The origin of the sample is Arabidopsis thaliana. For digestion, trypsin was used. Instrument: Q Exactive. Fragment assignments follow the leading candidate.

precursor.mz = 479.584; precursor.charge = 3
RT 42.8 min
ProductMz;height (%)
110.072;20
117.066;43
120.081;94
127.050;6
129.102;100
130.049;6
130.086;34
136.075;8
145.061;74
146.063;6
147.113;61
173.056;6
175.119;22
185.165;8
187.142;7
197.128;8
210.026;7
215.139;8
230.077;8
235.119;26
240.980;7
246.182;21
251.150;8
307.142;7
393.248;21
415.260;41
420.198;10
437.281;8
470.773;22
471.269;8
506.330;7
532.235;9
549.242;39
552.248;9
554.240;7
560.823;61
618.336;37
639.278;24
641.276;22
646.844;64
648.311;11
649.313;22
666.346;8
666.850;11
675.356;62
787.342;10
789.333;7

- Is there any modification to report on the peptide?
  Nope.

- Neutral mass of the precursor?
  It comes to 1435.730 Da, via (m/z − 1.00728) × 3.

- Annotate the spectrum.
  147.113,y1
246.182,y2
393.248,y3
197.128,y3++
506.330,y4
560.823,y10++
618.336,y11++
646.844,y12++
675.356,y13++
145.061,b2
129.102,y1-H2O
130.086,y1-NH3
437.281,y7-H2O++
666.346,y13-H2O++
666.850,y13-NH3++
127.050,b2-H2O
117.066,a2
173.056,int GD
230.077,int GGD
120.081,imm F
146.063,b2 M+1

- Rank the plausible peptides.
  SGGDGGDEKKIFVK (secure)
Probably mixed in: HPGQEVFSGSTC[+57.0215]K, charge 3, m/z 478.55; its peaks: b2 235.119, y2 307.142, b4 420.198, b5 549.242, y5 552.248, y6 639.278, b6 648.311